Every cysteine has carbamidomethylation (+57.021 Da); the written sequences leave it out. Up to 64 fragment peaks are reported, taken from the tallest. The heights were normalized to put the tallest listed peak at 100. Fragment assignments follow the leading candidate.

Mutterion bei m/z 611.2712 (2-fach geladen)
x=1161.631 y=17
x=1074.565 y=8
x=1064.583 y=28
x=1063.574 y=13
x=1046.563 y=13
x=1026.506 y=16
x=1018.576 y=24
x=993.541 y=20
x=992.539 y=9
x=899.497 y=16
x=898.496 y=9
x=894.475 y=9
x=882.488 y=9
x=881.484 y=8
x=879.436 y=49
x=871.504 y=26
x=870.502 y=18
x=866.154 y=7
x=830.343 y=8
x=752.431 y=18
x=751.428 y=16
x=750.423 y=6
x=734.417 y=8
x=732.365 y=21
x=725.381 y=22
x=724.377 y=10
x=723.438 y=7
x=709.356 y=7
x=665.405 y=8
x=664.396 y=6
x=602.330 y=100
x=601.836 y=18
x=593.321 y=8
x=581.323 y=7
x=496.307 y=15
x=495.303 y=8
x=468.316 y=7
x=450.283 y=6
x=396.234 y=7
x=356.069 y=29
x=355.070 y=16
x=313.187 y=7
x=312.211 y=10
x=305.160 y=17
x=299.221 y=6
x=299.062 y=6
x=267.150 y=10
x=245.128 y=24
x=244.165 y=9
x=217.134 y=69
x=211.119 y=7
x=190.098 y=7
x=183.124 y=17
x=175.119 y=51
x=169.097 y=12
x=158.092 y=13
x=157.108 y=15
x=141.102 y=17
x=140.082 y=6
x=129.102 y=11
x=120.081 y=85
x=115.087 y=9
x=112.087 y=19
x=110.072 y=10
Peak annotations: [(244.165, "y2 +PK"), (830.343, "y7"), (245.128, "b2 +PF"), (129.102, "y1-H2O"), (313.187, "y3-H3PO4"), (732.365, "y7-H3PO4"), (879.436, "y8-H3PO4"), (1026.506, "y9-H3PO4"), (217.134, "a2"), (120.081, "imm F")]
Shortlist:
* PFFGNTFS[+79.9663]PK: 90%
* PFFGNT[+79.9663]FSPK: 10%
Modified residues: phosphorylation on S8
Bonds covered: 3 of 9
Taxon: Homo sapiens
Residues whose order the peaks leave open: P1-F2, G4-S8, P9-K10

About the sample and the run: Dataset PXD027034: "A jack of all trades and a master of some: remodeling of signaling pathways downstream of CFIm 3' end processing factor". The sample was taken from Homo sapiens. Conditions of this sample: material: cultured cells (cell line). MS instrument: Q Exactive HF.